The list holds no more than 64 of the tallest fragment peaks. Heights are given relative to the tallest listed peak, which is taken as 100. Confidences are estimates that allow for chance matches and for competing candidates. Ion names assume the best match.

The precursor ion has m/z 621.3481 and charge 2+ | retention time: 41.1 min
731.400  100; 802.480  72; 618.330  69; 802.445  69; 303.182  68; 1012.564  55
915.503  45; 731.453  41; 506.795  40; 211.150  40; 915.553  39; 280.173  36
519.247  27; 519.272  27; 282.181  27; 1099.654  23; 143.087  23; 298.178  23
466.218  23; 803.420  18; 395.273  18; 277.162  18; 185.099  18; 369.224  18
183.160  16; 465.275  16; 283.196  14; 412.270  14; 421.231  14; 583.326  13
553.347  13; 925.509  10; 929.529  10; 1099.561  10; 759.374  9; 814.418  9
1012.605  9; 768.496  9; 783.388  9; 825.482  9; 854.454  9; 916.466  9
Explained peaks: 303.182 = y3, 519.247 = y5, 618.330 = y6, 731.400 = y7, 802.445 = y8, 915.503 = y9, 1012.564 = y10, 506.795 = y10++, 1099.654 = y11, 282.181 = int(PLA), 298.178 = int(SPL), 395.273 = int(PLAL)
Peptide: AASPLALVTDAGR (confidence 0.99)
Modified residues: none
Elemental formula: C53H92N16O18
Error: +3.3 ppm
Explained intensity: 50%
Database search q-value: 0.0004
Order taken from the database: T9-D10, A11-R13

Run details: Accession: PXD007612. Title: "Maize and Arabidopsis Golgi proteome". Species listed for the study: Arabidopsis thaliana and Zea mays. The digestion used trypsin. Spectrometer: TripleTOF 5600.